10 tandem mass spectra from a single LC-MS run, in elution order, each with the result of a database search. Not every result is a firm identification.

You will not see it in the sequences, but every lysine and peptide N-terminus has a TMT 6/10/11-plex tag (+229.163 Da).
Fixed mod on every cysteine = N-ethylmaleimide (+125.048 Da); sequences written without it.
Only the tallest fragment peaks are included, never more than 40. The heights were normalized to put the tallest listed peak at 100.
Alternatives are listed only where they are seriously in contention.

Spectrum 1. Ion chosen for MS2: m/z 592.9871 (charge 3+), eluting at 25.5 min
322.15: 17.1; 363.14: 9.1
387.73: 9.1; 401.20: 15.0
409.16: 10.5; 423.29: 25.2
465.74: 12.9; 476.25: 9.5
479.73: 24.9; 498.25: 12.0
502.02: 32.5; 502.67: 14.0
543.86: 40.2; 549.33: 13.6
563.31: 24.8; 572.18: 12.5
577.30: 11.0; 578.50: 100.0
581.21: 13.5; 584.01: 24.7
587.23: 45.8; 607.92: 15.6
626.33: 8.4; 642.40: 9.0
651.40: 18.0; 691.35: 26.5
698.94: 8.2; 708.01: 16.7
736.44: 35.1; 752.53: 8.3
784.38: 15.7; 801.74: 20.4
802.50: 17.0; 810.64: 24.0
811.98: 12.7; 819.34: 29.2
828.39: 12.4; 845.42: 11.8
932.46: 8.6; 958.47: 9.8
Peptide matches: {"RQEMAIQQSLGMR": "99%"}
Formula: C70[13C]4H130N23[15N]O22S2 | Backbone bonds with an ion: 9 of 12 | Source protein: Coiled-coil domain-containing protein 80 (Ccdc80, Q8R2G6) | Stretches of unproven order: R1-E3, M12-R13
Peak annotations: 322.15 = b3 2+, 363.14 = y3, 387.73 = b4 2+, 423.29 = b5 2+, 476.25 = y4, 479.73 = b6 2+, 502.02 = y9 2+, 543.86 = b7 2+, 563.31 = y5, 587.23 = prec-H2O 3+, 607.92 = b8 2+, 626.33 = b3-NH3, 651.40 = b9 2+, 691.35 = y6, 708.01 = b10 2+, 736.44 = b11 2+, 819.34 = y7, 828.39 = b5-NH3, 845.42 = b5, 932.46 = y8, 958.47 = b6

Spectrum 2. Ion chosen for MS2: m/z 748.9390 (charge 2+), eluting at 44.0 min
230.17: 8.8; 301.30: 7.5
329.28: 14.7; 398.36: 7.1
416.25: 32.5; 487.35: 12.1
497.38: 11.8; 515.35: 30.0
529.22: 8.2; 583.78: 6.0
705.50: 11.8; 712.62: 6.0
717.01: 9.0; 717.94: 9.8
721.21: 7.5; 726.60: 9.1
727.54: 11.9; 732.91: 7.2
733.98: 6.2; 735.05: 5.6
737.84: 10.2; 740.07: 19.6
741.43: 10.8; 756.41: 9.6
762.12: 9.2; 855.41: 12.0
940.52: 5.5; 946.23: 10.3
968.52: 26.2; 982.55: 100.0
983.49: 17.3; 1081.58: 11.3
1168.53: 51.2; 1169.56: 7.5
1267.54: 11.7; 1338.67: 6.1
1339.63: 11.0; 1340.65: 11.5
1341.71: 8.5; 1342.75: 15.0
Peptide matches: {"VSVPENLPVGTR": "99%"}
Formula: C63[13C]4H114N17[15N]O20 | Backbone bonds with an ion: 6 of 11 | Source protein: Protocadherin gamma A6 (Pcdhga6, Q91XY2) | Stretches of unproven order: P4-E5, P8-R12
Peak annotations: 301.30 = a1, 329.28 = b1, 398.36 = b2-H2O, 416.25 = b2, 487.35 = a3, 497.38 = b3-H2O, 515.35 = b3, 529.22 = y5, 740.07 = prec-H2O 2+, 741.43 = b5, 756.41 = y7, 855.41 = b6, 940.52 = a7, 968.52 = b7, 982.55 = y9, 983.49 = y9 13C, 1081.58 = y10, 1168.53 = y11, 1169.56 = y11 13C

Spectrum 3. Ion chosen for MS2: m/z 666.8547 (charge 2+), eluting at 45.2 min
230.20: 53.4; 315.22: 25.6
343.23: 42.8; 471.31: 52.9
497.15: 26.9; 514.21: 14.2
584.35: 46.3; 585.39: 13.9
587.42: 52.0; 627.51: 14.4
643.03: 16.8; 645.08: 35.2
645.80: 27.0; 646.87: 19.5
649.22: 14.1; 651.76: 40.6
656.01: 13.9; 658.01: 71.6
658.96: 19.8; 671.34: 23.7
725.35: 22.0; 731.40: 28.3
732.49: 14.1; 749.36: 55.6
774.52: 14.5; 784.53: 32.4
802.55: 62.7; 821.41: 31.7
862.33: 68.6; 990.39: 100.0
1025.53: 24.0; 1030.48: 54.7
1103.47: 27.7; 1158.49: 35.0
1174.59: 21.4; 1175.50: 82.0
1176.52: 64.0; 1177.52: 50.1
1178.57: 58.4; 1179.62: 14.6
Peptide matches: {"LQISMCQR": "99%"}
Formula: C53[13C]4H98N15[15N]O16S2 | Backbone bonds with an ion: 7 of 7 | Source protein: Peptidyl-prolyl cis-trans isomerase FKBP5 (Fkbp5, Q64378) | Stretches of unproven order: none
Peak annotations: 315.22 = a1, 343.23 = b1, 471.31 = b2, 514.21 = y3-NH3, 584.35 = b3, 585.39 = b3 13C, 658.01 = prec-H2O 2+, 671.34 = b4, 749.36 = y5, 802.55 = b5, 862.33 = y6, 990.39 = y7, 1030.48 = b6, 1158.49 = b7

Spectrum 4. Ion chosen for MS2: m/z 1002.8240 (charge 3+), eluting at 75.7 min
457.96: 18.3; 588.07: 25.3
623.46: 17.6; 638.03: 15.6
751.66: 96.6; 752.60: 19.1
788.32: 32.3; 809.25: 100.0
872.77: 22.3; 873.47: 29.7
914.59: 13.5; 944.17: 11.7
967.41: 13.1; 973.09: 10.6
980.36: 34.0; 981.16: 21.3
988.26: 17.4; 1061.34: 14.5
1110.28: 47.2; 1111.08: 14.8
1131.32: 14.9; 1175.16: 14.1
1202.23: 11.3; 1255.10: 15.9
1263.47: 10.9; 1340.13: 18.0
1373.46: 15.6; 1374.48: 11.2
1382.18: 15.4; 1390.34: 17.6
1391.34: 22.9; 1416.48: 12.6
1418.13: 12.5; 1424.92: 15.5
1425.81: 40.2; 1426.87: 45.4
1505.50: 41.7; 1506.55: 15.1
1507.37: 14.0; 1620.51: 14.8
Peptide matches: {"VEVKPYVLDDQMCDECQGAR": "99%"}
Formula: C123[13C]8H206N30[15N]2O42S3 | Backbone bonds with an ion: 9 of 19 | Source protein: Cytoplasmic polyadenylation element-binding protein 2 (Cpeb2, Q812E0) | Stretches of unproven order: V1-K4, P5-Y6, V7-L8, C13-D14, E15-A19
Peak annotations: 457.96 = b4 2+ or b2, 588.07 = b6 2+, 751.66 = b9 2+, 788.32 = y6, 809.25 = b10 2+, 873.47 = b11 2+, 914.59 = b4, 1110.28 = b14 2+, 1131.32 = y8, 1373.46 = y10-NH3, 1374.48 = y10-NH3 13C, 1390.34 = y10, 1416.48 = b19 2+, 1505.50 = y11, 1506.55 = y11 13C, 1620.51 = y12

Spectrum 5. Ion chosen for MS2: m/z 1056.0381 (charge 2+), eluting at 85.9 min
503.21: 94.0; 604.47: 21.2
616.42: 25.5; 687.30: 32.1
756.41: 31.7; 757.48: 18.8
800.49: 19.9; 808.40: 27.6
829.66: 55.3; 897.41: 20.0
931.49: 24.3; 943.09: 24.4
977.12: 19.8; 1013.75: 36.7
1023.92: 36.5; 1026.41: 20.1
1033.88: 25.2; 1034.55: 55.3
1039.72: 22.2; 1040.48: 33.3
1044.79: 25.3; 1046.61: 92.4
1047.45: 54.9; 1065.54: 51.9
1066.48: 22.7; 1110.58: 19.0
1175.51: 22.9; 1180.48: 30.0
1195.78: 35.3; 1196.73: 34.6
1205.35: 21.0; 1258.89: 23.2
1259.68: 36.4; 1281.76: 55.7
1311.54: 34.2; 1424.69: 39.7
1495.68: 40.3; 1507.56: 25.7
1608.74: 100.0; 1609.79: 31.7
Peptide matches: {"TGDIALMDEQGFCK": "99%"}
Formula: C86[13C]8H149N19[15N]2O29S2 | Backbone bonds with an ion: 9 of 13 | Source protein: Medium-chain acyl-CoA ligase ACSF2, mitochondrial (Acsf2, Q8VCW8) | Stretches of unproven order: T1-D3, G11-F12, C13-K14
Peak annotations: 503.21 = b3, 604.47 = y2, 616.42 = b4, 687.30 = b5, 800.49 = b6, 808.40 = y4, 931.49 = b7, 1065.54 = y6, 1066.48 = y6 13C, 1175.51 = b9, 1180.48 = y7, 1311.54 = y8, 1424.69 = y9, 1495.68 = y10, 1507.56 = b12, 1608.74 = y11, 1609.79 = y11 13C

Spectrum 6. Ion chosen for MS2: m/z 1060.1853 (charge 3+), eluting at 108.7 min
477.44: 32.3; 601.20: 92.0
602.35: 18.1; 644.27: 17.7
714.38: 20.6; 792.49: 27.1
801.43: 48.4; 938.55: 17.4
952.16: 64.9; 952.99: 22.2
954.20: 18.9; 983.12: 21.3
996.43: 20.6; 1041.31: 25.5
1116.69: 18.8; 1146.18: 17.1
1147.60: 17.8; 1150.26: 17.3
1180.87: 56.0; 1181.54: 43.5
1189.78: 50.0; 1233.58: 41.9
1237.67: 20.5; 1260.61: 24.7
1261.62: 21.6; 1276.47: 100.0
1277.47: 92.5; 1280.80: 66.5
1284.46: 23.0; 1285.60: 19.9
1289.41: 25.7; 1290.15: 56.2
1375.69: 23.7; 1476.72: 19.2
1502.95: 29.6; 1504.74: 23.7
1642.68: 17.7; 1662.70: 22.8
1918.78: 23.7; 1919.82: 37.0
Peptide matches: {"AQFTDAGNLEPETSLDPQSFSLPTCR": "90%"}
Formula: C135[13C]4H213N34[15N]O48S | Backbone bonds with an ion: 8 of 25 | Source protein: Centromere/kinetochore protein zw10 homolog (Zw10, O54692) | Stretches of unproven order: A1-D5, A6-L9, P11-L15, P17-F20, P23-R26
Peak annotations: 601.20 = y4, 602.35 = y4 13C, 714.38 = y5, 792.49 = b5, 801.43 = y6, 952.16 = y16 2+, 1147.60 = b9, 1180.87 = b20-H2O 2+, 1189.78 = b20 2+, 1233.58 = b21 2+, 1260.61 = y10, 1261.62 = y10 13C, 1276.47 = b10, 1277.47 = b10 13C, 1280.80 = b22-H2O 2+, 1289.41 = b22 2+, 1375.69 = y11, 1502.95 = b25 2+ or b12, 1918.78 = b16

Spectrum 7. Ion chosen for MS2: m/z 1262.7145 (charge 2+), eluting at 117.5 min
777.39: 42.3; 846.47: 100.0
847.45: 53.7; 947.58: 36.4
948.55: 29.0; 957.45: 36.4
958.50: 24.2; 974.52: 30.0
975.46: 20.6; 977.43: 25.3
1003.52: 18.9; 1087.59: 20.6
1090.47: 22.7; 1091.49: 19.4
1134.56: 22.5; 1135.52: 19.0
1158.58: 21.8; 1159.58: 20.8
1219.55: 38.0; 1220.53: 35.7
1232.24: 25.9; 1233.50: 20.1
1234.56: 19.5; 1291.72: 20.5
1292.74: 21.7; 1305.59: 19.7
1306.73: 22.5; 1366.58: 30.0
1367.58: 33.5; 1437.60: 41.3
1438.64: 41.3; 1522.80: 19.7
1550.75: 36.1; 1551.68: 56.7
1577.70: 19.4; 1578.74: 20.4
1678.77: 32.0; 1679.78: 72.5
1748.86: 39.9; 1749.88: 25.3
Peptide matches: {"ASSSTINLMVNTEPLFLTK": "90%"}
Formula: C107[13C]8H192N24[15N]2O34S | Backbone bonds with an ion: 5 of 18 | Source protein: Collagen alpha-3(VI) chain (Col6a3, E9PWQ3) | Stretches of unproven order: A1-I6, N7-L8, N11-E13, P14-K19
Peak annotations: 947.58 = y6, 1003.52 = b8, 1134.56 = b9, 1135.52 = b9 13C, 1233.50 = b10, 1234.56 = b10 13C, 1291.72 = y9, 1577.70 = b13, 1578.74 = b13 13C, 1748.86 = y13, 1749.88 = y13 13C

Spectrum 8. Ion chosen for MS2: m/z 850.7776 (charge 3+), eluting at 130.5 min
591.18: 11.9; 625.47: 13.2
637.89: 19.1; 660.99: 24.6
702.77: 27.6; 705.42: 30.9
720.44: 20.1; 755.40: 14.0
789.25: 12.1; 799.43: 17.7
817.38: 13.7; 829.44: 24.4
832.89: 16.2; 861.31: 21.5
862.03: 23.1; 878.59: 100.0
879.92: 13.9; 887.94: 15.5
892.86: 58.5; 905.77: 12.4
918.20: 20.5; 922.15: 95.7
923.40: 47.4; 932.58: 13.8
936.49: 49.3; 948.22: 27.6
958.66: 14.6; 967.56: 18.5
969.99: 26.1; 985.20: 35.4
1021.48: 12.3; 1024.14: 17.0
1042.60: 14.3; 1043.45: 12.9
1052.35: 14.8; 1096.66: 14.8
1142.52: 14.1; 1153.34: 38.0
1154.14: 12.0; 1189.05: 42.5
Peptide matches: {"LEDPDPGVQSAAVNVICELAR": "60%"}
Peak annotations: 625.47 = b10-H2O 2+, 660.99 = b11-H2O 2+, 705.42 = b12 2+, 799.43 = b5 or y14 2+, 829.44 = y6, 918.20 = b16 2+, 1042.60 = y8, 1096.66 = b18 2+, 1153.34 = b19 2+, 1189.05 = b20 2+

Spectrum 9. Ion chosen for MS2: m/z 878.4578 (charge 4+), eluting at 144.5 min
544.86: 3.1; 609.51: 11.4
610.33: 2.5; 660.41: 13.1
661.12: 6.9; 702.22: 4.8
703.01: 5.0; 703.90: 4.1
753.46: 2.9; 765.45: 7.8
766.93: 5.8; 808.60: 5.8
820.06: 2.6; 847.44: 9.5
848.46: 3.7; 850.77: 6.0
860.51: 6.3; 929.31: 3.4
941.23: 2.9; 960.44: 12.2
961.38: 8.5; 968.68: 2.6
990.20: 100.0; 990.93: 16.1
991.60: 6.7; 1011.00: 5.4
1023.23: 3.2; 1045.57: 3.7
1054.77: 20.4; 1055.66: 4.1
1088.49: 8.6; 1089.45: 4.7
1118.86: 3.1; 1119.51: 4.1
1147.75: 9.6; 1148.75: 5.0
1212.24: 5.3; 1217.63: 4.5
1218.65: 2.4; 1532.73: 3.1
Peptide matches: {"LLEDFLQEGEEPDEDDAYQVLSTLKR": "90%"}
Formula: C149[13C]8H246N34[15N]2O54 | Backbone bonds with an ion: 7 of 25 | Source protein: Cohesin subunit SA-2 (Stag2, O35638) | Stretches of unproven order: L1-F5, P12-R26
Peak annotations: 609.51 = b8 2+, 660.41 = y15 3+, 765.45 = y18 3+, 847.44 = b5, 848.46 = b5 13C, 960.44 = b6, 961.38 = b6 13C, 990.20 = y15 2+, 1054.77 = y16 2+, 1088.49 = b7, 1089.45 = b7 13C, 1118.86 = y17 2+, 1147.75 = y18 2+, 1212.24 = y19 2+, 1217.63 = b8, 1218.65 = b8 13C, 1532.73 = b11

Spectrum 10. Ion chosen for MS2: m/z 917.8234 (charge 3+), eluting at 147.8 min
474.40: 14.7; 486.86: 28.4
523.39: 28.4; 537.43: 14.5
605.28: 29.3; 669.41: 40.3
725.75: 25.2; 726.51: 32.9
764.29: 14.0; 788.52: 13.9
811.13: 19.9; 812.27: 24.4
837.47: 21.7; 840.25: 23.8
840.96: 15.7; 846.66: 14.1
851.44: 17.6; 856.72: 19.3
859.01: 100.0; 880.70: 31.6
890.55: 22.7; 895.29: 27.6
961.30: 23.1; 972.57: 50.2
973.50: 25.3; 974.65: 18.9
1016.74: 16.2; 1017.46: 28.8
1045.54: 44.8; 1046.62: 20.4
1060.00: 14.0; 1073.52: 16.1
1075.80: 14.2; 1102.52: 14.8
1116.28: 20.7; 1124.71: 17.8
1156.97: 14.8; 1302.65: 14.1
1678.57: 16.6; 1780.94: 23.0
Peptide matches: {"FPLMLDVYELCTPELQEK": "90%"}
Formula: C121[13C]8H201N23[15N]2O36S2 | Backbone bonds with an ion: 9 of 17 | Source protein: Ubiquitin carboxyl-terminal hydrolase 14 (Usp14, Q9JMA1) | Stretches of unproven order: F1-P2, L3-M4, D6-V7, Y8-E9, P13-L15, Q16-K18
Peak annotations: 474.40 = b2, 486.86 = y6 2+, 523.39 = b7 2+, 537.43 = y7 2+, 669.41 = b9 2+, 725.75 = b10 2+, 840.25 = b11 2+, 890.55 = b12 2+, 961.30 = y13 2+, 972.57 = y6, 973.50 = y6 13C, 1017.46 = y14 2+, 1045.54 = b7, 1046.62 = b7 13C, 1060.00 = b15 2+, 1073.52 = y7

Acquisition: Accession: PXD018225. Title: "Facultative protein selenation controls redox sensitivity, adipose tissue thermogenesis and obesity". Species: Mus musculus. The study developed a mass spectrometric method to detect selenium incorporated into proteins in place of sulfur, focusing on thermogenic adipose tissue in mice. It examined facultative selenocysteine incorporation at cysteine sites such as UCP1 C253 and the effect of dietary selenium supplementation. The digest was prepared with trypsin. Precursors were fragmented using CID; instrument: LTQ Orbitrap Velos. Low-resolution MS/MS; allow 0.5 m/z on fragment masses.